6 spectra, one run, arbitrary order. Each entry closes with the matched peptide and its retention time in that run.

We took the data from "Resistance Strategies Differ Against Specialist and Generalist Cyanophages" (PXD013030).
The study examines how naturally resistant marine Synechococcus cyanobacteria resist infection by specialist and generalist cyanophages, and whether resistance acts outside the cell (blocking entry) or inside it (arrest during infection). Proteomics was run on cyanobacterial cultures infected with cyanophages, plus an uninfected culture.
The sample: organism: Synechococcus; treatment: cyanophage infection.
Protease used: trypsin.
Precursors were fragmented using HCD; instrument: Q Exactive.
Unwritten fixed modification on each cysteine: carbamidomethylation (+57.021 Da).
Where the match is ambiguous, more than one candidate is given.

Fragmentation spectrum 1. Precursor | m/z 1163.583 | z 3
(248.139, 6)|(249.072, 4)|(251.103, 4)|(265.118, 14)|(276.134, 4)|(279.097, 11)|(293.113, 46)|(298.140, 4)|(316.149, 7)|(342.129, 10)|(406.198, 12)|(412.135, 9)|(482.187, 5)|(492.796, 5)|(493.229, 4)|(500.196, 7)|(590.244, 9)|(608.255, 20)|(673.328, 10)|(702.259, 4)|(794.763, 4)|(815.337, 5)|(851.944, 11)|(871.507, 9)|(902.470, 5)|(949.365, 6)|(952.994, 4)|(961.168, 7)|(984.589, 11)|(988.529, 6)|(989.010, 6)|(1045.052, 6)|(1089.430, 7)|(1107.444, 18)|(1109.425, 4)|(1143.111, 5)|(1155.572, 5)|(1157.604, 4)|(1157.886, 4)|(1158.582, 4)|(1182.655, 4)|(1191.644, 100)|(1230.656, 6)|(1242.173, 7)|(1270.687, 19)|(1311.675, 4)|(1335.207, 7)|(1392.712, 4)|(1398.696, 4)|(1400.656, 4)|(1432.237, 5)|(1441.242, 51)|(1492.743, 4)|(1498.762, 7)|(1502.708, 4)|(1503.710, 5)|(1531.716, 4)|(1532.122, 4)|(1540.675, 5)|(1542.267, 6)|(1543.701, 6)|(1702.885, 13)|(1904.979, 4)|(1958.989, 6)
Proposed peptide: YELSDPDEGTPPVLATTPIFDMDLPQRLETK, 0.90
Labelled peaks:
m/z 265.118: a2
m/z 293.113: b2
m/z 298.140: int(LSD-H2O)
m/z 316.149: int(LSD)
m/z 342.129: int(PDE)
m/z 406.198: b3
m/z 492.796: y8²⁺
m/z 493.229: b4
m/z 500.196: int(PDEGT)
m/z 590.244: b5-H2O
m/z 608.255: b5
m/z 851.944: y14²⁺
m/z 871.507: y7
m/z 902.470: y15²⁺
m/z 949.365: b8
m/z 952.994: y16²⁺
m/z 984.589: y8
m/z 988.529: y17²⁺
m/z 1045.052: y18²⁺
m/z 1089.430: b10-H2O
m/z 1107.444: b10
m/z 1143.111: y20²⁺
m/z 1157.886: p-NH3³⁺
m/z 1182.655: y21-H2O²⁺
m/z 1191.644: y21²⁺
m/z 1230.656: y10
m/z 1242.173: y22²⁺
m/z 1270.687: y23²⁺
m/z 1335.207: y24²⁺
m/z 1392.712: y25²⁺
m/z 1432.237: y26-H2O²⁺
m/z 1441.242: y26²⁺
m/z 1492.743: y12
m/z 1498.762: y27²⁺
m/z 1542.267: y28²⁺
m/z 1702.885: y14
m/z 1904.979: y16
m/z 1958.989: y17-NH3
Recorded at 222.8 min

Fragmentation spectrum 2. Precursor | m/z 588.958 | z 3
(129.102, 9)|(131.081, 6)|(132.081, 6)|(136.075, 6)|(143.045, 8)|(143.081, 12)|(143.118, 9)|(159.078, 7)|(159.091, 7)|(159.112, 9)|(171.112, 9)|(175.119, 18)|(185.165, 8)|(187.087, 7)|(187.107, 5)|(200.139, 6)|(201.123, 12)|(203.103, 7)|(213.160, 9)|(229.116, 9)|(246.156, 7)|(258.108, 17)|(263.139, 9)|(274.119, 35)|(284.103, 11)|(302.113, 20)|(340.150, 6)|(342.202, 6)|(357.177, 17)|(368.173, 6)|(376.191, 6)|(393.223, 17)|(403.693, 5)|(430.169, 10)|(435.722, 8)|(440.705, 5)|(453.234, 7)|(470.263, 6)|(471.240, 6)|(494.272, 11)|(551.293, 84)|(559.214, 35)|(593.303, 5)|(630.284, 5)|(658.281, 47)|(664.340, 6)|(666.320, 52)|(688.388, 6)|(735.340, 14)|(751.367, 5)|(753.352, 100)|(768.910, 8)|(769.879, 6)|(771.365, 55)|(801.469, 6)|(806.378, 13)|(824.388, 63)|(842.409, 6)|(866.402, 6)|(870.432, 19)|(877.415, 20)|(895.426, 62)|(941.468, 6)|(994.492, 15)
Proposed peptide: DWQEVLVAASDGTFAR, 0.99
Labelled peaks:
m/z 143.081: int(AA)
m/z 143.118: int(VA-CO)
m/z 159.091: immonium W
m/z 171.112: int(VA)
m/z 175.119: y1
m/z 185.165: int(VL-CO)
m/z 201.123: int(EV-CO)
m/z 213.160: int(VL)
m/z 229.116: int(EV)
m/z 246.156: y2
m/z 258.108: int(QE)
m/z 274.119: a2
m/z 284.103: b2-H2O
m/z 302.113: b2
m/z 342.202: int(EVL)
m/z 357.177: int(QEV)
m/z 368.173: y7-H2O²⁺
m/z 393.223: y3
m/z 403.693: y8-H2O²⁺
m/z 430.169: b3
m/z 470.263: int(QEVL)
m/z 494.272: y4
m/z 551.293: y5
m/z 559.214: b4
m/z 630.284: a5
m/z 658.281: b5
m/z 666.320: y6
m/z 735.340: y7-H2O
m/z 753.352: y7
m/z 771.365: b6
m/z 806.378: y8-H2O
m/z 824.388: y8
m/z 870.432: b7
m/z 877.415: y9-H2O
m/z 895.426: y9
m/z 941.468: b8
m/z 994.492: y10
Recorded at 223.8 min

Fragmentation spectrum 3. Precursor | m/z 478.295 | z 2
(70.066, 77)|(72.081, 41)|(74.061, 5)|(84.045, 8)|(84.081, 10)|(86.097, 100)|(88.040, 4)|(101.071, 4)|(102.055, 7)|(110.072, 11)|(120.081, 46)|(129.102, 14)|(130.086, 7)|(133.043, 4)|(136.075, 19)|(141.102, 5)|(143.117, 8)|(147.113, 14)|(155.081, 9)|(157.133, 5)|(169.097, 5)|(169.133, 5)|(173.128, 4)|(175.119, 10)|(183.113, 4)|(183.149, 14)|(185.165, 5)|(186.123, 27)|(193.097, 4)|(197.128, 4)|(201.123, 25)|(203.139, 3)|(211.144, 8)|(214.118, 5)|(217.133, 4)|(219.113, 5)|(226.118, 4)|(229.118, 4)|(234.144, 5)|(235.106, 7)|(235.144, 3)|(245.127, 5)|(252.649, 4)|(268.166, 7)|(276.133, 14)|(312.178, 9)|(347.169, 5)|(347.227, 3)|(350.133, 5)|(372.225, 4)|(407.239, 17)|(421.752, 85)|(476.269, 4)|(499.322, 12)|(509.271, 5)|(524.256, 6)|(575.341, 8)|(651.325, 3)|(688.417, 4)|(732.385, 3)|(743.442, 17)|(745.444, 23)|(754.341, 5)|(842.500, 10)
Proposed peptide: LPGIVELSK, 0.99
Labelled peaks:
m/z 70.066: immonium P
m/z 72.081: immonium V
m/z 84.045: immonium E-H2O
m/z 84.081: immonium K-NH3
m/z 86.097: immonium L/I
m/z 102.055: immonium E
m/z 129.102: y1-H2O
m/z 130.086: y1-NH3
m/z 147.113: y1
m/z 155.081: int(PG)
m/z 173.128: int(LS-CO)
m/z 183.113: int(LS-H2O)
m/z 183.149: a2
m/z 201.123: int(LS)
m/z 211.144: b2
m/z 229.118: int(VE)
m/z 234.144: y2
m/z 268.166: b3
m/z 347.227: y3
m/z 421.752: y8²⁺
m/z 476.269: y4
m/z 575.341: y5
m/z 688.417: y6
m/z 745.444: y7
m/z 842.500: y8
Recorded at 135.9 min

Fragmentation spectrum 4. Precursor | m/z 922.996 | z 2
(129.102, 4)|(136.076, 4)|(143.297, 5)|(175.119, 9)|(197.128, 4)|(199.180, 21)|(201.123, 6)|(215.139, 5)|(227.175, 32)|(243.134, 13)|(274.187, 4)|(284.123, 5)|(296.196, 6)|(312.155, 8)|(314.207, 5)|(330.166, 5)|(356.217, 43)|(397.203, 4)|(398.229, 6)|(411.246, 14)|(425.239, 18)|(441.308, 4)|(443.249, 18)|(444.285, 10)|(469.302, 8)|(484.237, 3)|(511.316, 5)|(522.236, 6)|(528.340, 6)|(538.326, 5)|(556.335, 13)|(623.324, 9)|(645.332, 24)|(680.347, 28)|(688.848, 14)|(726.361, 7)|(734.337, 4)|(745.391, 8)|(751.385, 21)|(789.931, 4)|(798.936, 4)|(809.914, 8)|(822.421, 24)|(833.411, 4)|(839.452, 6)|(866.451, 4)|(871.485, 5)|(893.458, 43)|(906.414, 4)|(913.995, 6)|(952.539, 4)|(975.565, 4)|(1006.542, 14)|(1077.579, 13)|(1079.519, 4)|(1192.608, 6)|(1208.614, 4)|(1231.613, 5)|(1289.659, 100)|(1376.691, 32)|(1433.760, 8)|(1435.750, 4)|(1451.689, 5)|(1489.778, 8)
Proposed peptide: LLELSPDAIAAAGPDHVR, 0.99
Labelled peaks:
m/z 175.119: y1
m/z 199.180: a2
m/z 201.123: int(LS)
m/z 215.139: int(LE-CO)
m/z 227.175: b2
m/z 243.134: int(LE)
m/z 274.187: y2
m/z 284.123: int(PDA)
m/z 312.155: int(ELS-H2O)
m/z 330.166: int(ELS)
m/z 356.217: b3
m/z 411.246: y3
m/z 441.308: a4
m/z 443.249: int(LELS)
m/z 469.302: b4
m/z 528.340: a5
m/z 538.326: b5-H2O
m/z 556.335: b5
m/z 623.324: y5
m/z 645.332: y13²⁺
m/z 680.347: y6
m/z 688.848: y14²⁺
m/z 745.391: y15²⁺
m/z 751.385: y7
m/z 809.914: y16²⁺
m/z 822.421: y8
m/z 839.452: b8
m/z 866.451: y17²⁺
m/z 893.458: y9
m/z 913.995: p-H2O²⁺
m/z 952.539: b9
m/z 1006.542: y10
m/z 1077.579: y11
m/z 1192.608: y12
m/z 1289.659: y13
m/z 1376.691: y14
m/z 1489.778: y15
Recorded at 161.2 min

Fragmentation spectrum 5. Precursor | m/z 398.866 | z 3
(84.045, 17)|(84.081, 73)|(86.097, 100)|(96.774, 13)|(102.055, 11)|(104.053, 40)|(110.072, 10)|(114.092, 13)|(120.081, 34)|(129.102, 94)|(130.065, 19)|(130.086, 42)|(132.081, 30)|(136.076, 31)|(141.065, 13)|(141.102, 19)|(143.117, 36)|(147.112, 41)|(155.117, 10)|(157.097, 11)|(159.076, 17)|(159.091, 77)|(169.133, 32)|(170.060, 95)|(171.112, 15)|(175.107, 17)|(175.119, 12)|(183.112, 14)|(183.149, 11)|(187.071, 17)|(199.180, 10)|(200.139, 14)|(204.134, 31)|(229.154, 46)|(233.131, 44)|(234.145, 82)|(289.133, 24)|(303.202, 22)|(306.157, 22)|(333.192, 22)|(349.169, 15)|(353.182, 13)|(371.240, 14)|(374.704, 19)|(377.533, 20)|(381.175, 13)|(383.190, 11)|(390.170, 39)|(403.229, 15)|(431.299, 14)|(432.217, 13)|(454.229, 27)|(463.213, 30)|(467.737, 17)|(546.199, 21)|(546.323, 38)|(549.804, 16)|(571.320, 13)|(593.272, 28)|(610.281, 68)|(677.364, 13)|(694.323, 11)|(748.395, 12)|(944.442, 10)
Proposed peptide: M(+15.99)IADAMDKVGK, 0.99
Labelled peaks:
m/z 84.081: immonium K-NH3
m/z 86.097: immonium L/I
m/z 104.053: immonium M
m/z 129.102: y1-H2O
m/z 130.086: y1-NH3
m/z 147.112: y1
m/z 204.134: y2
m/z 233.131: a2
m/z 303.202: y3
m/z 374.704: y7²⁺
m/z 377.533: p-CH4SO³⁺
m/z 383.190: b4-CH4SO
m/z 431.299: y4
m/z 432.217: y8²⁺
m/z 454.229: b5-CH4SO
m/z 467.737: y9²⁺
m/z 546.323: y5
m/z 677.364: y6
m/z 748.395: y7
Recorded at 79.9 min

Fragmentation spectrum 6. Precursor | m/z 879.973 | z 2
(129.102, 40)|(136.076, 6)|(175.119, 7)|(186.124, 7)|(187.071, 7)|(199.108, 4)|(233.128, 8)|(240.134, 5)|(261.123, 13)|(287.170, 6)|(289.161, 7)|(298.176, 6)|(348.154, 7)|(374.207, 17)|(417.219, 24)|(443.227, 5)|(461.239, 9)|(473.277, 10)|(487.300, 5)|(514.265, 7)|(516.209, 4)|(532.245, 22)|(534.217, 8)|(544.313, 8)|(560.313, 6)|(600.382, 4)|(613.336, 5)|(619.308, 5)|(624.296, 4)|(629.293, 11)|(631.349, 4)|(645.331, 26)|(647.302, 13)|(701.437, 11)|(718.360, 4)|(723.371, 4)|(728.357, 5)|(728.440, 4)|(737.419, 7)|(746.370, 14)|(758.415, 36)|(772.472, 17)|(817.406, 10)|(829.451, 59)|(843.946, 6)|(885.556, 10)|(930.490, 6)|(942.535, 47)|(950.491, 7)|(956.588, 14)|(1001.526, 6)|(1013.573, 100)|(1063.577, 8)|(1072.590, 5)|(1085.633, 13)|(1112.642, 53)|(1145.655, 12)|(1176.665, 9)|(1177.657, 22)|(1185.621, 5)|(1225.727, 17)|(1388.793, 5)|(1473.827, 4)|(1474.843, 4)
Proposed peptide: ADSPYLVALALIDQGGR, 0.99
Labelled peaks:
m/z 136.076: immonium Y
m/z 175.119: y1
m/z 187.071: b2
m/z 233.128: int(PY-CO)
m/z 261.123: int(PY)
m/z 289.161: y3
m/z 348.154: int(SPY)
m/z 374.207: int(PYL)
m/z 417.219: y4
m/z 461.239: int(SPYL)
m/z 473.277: int(PYLV)
m/z 516.209: b5-H2O
m/z 532.245: y5
m/z 534.217: b5
m/z 544.313: int(PYLVA)
m/z 619.308: a6
m/z 629.293: b6-H2O
m/z 645.331: y6
m/z 647.302: b6
m/z 728.357: b7-H2O
m/z 746.370: b7
m/z 758.415: y7
m/z 817.406: b8
m/z 829.451: y8
m/z 930.490: b9
m/z 942.535: y9
m/z 1001.526: b10
m/z 1013.573: y10
m/z 1112.642: y11
m/z 1225.727: y12
m/z 1388.793: y13
Recorded at 225.3 min